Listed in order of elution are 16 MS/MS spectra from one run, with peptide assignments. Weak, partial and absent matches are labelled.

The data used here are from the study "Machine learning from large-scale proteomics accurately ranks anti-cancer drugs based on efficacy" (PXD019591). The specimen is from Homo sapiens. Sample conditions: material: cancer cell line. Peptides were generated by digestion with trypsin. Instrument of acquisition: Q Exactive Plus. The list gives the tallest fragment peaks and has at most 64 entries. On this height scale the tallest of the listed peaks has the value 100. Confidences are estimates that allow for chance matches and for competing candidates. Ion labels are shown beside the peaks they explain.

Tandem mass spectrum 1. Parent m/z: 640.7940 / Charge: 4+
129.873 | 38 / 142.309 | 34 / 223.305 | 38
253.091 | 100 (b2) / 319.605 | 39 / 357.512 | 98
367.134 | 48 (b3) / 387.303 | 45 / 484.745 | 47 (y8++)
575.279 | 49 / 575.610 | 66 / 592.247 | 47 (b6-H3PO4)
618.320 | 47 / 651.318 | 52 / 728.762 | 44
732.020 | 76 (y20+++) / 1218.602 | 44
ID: DHNVGS[Phospho]PPKSPTHASPQHTQTEK
Certainty: possible
Other possibilities: DHNVGSPPKS[Phospho]PTHASPQHTQTEK [unlikely]; DHNVGSPPKSPTHAS[Phospho]PQHTQTEK [unlikely]

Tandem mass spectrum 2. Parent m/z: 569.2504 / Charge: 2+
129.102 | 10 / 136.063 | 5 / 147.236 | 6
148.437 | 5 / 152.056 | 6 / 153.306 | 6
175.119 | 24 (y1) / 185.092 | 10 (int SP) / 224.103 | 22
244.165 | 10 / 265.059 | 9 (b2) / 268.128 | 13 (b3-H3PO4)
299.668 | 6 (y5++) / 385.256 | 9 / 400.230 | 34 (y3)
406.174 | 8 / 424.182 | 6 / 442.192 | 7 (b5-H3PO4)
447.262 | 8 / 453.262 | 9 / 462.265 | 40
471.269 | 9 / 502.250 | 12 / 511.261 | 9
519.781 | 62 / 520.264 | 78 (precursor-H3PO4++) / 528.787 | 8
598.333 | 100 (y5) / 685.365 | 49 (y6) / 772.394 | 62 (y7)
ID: S[Phospho]PTSSPTPQR
Certainty: likely
Other possibilities: SPT[Phospho]SSPTPQR [unlikely]
Taxon: Homo sapiens

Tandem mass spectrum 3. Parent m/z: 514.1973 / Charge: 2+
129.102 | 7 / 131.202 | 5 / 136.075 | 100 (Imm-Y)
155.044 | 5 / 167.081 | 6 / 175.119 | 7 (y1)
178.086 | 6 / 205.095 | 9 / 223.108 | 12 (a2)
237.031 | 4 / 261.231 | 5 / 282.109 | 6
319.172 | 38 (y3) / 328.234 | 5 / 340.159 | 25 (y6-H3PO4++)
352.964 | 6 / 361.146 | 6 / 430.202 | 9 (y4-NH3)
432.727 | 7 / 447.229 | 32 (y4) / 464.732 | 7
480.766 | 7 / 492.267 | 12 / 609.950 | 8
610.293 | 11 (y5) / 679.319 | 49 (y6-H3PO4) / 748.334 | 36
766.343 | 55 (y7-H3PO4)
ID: YSS[Phospho]YQGSR
Certainty: probable
Other possibilities: none in contention
Mods: phosphorylation on S3
Monoisotopic mass: 1026.3808 Da
Precursor mass error: -0.7 ppm
Matched intensity: 70%
Taxon: Homo sapiens

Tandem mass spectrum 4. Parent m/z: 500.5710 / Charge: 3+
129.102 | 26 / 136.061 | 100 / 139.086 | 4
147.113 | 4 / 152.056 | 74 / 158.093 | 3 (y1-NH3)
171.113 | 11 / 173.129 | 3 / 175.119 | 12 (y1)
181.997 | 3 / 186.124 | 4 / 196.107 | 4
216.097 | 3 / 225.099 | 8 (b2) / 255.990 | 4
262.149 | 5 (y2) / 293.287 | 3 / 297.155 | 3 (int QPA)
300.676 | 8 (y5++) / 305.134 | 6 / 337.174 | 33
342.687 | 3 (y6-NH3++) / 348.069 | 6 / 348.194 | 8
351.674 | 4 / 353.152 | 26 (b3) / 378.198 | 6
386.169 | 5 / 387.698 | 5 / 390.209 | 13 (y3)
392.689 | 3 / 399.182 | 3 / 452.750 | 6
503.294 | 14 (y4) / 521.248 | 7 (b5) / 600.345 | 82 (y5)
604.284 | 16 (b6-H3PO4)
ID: HSQPAT[Phospho]PTPLQSR
Certainty: probable
Other possibilities: none in contention
Mods: phosphorylation on T6
Monoisotopic mass: 1498.6930 Da
Precursor mass error: -1.2 ppm
Matched intensity: 38%
Taxon: Homo sapiens

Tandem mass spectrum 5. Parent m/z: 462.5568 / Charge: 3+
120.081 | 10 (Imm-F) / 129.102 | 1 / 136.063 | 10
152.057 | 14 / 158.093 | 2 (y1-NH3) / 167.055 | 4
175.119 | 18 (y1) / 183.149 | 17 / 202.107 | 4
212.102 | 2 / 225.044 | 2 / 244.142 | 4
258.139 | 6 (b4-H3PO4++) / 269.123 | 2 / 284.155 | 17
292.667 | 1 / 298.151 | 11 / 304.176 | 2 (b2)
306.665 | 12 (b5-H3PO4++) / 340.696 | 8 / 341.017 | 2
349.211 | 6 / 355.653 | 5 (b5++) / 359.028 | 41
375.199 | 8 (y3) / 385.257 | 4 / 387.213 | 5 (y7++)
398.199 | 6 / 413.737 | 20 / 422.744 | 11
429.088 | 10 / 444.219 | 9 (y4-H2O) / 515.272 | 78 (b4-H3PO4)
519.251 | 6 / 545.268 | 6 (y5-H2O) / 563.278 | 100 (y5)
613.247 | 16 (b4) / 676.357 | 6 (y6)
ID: FRT[Phospho]QPITSAER
Certainty: confident
Other possibilities: none in contention
Mods: phosphorylation on T3
Monoisotopic mass: 1384.6500 Da
Precursor mass error: -1.1 ppm
Matched intensity: 58%
Taxon: Homo sapiens

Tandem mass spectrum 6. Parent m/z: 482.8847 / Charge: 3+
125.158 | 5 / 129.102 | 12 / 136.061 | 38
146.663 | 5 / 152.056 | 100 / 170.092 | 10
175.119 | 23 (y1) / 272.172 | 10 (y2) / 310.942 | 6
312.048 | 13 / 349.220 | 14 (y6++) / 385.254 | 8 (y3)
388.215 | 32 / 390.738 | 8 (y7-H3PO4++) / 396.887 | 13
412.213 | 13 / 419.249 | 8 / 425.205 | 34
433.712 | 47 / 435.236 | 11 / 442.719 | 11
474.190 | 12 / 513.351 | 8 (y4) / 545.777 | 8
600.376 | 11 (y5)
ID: TS[Phospho]AQTT[Phospho]PSKIPR
Certainty: possible
Other possibilities: T[Phospho]SAQTT[Phospho]PSKIPR [unlikely]; TSAQT[Phospho]T[Phospho]PSKIPR [unlikely]
Taxon: Homo sapiens

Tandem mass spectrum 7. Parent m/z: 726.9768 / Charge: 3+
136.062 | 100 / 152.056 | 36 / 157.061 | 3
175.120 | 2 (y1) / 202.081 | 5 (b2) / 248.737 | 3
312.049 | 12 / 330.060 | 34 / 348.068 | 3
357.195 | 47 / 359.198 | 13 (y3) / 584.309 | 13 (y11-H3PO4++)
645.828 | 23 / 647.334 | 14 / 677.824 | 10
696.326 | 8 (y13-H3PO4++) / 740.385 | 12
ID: NSSNTSVGS[Phospho]PS[Phospho]NTIGRTPSR
Certainty: possible
Other possibilities: NSSNTSVGS[Phospho]PSNT[Phospho]IGRTPSR [unlikely]; NSSNTSVGS[Phospho]PSNTIGRT[Phospho]PSR [unlikely]

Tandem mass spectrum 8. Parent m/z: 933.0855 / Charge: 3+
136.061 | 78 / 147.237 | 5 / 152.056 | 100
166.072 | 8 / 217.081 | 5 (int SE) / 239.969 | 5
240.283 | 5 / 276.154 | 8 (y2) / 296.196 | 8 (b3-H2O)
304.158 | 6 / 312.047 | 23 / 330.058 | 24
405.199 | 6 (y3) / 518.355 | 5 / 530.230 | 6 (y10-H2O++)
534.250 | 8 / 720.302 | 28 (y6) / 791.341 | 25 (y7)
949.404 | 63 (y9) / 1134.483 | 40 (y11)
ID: LTVENS[Phospho]PKQEAGISEGQGTAGEEEEK
Certainty: likely
Other possibilities: LT[Phospho]VENSPKQEAGISEGQGTAGEEEEK [unlikely]; LTVENSPKQEAGIS[Phospho]EGQGTAGEEEEK [unlikely]
Taxon: Homo sapiens

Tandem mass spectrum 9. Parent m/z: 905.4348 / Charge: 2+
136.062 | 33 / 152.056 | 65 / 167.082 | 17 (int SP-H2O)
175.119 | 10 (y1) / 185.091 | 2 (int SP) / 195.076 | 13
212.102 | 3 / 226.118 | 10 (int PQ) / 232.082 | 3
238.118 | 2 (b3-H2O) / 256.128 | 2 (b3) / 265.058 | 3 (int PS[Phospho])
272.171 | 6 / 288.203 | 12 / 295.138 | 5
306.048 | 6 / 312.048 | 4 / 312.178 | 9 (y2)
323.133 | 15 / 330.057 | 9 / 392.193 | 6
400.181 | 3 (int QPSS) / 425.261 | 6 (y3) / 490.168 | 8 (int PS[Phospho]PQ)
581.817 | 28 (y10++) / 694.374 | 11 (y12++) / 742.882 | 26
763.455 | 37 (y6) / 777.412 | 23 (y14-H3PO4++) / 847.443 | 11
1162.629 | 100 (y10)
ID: ASPS[Phospho]PQPSSQPLQIHR
Certainty: confident
Other possibilities: none in contention
Mods: phosphorylation on S4
Monoisotopic mass: 1808.8571 Da
Precursor mass error: -1.1 ppm
Matched intensity: 55%
Taxon: Homo sapiens

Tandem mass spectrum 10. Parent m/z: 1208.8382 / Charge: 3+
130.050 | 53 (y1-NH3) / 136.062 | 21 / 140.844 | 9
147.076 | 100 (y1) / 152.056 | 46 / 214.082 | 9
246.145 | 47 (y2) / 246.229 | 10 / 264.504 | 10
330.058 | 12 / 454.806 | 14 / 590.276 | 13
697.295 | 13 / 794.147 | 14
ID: ESVSPENNEEGGNDNQDNENPGNTNC[Carbamidomethyl]HDVVLVQ
Certainty: possible
Other possibilities: none in contention

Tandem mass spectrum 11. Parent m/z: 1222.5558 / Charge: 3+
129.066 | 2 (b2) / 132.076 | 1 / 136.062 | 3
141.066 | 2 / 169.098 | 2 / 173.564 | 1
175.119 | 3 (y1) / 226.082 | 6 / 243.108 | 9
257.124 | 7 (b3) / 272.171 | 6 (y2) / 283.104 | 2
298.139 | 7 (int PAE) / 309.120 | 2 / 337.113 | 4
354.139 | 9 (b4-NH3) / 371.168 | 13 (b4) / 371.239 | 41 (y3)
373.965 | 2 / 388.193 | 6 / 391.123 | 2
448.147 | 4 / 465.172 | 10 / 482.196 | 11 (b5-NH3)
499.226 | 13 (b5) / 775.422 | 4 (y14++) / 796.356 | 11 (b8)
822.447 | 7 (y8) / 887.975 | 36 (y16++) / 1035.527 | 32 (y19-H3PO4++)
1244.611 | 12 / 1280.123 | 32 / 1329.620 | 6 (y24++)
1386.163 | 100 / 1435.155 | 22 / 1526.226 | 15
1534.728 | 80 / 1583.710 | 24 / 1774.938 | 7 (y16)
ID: AGQNQPAEPDASAC[Carbamidomethyl]TPES[Phospho]PQEELLSRPAPADVPR
Certainty: probable
Other possibilities: none in contention
Mods: carbamidomethylation on C14 and phosphorylation on S18
Monoisotopic mass: 3664.6465 Da
Precursor mass error: -0.2 ppm
Matched intensity: 39%
Taxon: Homo sapiens

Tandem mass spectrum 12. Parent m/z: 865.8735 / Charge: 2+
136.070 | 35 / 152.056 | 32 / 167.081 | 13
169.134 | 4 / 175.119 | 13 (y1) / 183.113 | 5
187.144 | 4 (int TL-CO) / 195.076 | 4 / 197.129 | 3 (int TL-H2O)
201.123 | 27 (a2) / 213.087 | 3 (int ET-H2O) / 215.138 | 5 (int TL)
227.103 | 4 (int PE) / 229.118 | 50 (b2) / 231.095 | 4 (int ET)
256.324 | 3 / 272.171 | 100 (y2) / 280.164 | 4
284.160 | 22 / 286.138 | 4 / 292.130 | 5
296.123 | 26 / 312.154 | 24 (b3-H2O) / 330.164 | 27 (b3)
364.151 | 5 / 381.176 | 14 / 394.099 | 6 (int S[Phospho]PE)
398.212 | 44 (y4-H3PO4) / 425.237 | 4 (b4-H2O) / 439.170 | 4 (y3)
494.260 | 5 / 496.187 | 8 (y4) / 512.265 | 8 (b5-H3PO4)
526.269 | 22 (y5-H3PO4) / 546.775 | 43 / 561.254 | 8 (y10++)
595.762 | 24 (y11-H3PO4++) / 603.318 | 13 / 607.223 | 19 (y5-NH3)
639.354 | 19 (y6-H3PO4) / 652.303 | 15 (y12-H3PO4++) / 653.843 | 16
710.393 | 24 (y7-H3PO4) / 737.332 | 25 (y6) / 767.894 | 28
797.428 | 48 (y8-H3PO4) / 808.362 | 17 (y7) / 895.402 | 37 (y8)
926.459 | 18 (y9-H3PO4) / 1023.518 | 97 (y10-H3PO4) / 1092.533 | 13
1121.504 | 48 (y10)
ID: VETLS[Phospho]PESALQGS[Phospho]PR
Certainty: confident
Other possibilities: none in contention
Mods: phosphorylation on S5 and phosphorylation on S13
Monoisotopic mass: 1729.7325 Da
Precursor mass error: -0.0 ppm
Matched intensity: 72%
Taxon: Homo sapiens

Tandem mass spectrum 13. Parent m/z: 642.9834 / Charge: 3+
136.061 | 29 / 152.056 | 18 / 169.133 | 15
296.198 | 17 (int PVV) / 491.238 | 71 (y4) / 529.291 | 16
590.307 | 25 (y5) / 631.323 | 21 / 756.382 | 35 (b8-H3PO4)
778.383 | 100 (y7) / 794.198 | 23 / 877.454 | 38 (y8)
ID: S[Phospho]LSSSLQAPVVSTVGMQR
Certainty: unlikely
Other possibilities: SLSS[Phospho]SLQAPVVSTVGMQR [unlikely]; SLSSS[Phospho]LQAPVVSTVGMQR [unlikely]; SLS[Phospho]SSLQAPVVSTVGMQR [unlikely]
Taxon: Homo sapiens

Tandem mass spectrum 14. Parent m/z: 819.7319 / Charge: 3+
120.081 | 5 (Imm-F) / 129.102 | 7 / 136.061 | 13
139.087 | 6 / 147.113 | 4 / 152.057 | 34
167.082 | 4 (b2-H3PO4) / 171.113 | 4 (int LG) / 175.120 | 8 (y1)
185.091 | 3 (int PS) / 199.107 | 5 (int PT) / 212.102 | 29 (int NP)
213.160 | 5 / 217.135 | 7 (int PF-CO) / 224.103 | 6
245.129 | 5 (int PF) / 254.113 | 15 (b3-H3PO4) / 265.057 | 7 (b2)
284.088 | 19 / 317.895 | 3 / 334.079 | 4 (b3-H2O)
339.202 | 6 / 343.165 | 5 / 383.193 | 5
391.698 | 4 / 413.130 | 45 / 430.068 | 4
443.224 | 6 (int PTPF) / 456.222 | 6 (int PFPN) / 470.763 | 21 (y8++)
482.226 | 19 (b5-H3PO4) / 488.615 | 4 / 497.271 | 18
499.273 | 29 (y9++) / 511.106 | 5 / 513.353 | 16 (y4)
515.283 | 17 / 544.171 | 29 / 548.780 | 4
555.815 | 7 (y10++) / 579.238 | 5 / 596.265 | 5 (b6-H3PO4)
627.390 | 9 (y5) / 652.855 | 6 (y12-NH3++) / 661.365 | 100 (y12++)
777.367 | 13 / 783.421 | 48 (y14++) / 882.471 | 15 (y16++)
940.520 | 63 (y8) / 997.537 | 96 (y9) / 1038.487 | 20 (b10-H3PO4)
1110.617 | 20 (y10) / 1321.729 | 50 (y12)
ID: S[Phospho]PSLDNPTPFPNLGPSENPLKR
Certainty: probable
Other possibilities: SPS[Phospho]LDNPTPFPNLGPSENPLKR [unlikely]
Mods: phosphorylation on S1
Monoisotopic mass: 2456.1737 Da
Precursor mass error: +0.1 ppm
Matched intensity: 71%
Taxon: Homo sapiens

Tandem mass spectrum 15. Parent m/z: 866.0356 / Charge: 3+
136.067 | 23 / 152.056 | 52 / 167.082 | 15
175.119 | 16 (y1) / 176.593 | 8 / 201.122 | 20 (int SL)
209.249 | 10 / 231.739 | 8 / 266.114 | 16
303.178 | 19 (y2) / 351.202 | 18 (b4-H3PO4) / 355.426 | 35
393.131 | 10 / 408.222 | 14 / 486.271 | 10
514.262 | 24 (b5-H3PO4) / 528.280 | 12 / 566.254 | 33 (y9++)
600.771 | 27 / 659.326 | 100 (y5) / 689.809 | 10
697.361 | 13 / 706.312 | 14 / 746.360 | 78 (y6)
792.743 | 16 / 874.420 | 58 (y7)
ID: LS[Phospho]PAYSLGSLTGAS[Phospho]PC[Carbamidomethyl]QSPC[Carbamidomethyl]VQR
Certainty: possible
Other possibilities: LSPAYSLGS[Phospho]LTGAS[Phospho]PC[Carbamidomethyl]QSPC[Carbamidomethyl]VQR [unlikely]; LSPAYS[Phospho]LGSLTGAS[Phospho]PC[Carbamidomethyl]QSPC[Carbamidomethyl]VQR [unlikely]; LSPAYSLGSLT[Phospho]GAS[Phospho]PC[Carbamidomethyl]QSPC[Carbamidomethyl]VQR [unlikely]

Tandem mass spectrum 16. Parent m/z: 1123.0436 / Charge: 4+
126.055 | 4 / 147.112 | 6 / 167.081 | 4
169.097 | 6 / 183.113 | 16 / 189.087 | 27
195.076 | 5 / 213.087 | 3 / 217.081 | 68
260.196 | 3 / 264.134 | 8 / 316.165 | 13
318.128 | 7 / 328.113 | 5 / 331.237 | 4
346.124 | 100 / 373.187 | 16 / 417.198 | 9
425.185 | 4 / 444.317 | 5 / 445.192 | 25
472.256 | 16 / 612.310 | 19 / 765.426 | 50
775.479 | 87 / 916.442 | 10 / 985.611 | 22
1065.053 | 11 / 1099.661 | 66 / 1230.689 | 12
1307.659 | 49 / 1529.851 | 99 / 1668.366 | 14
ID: unidentified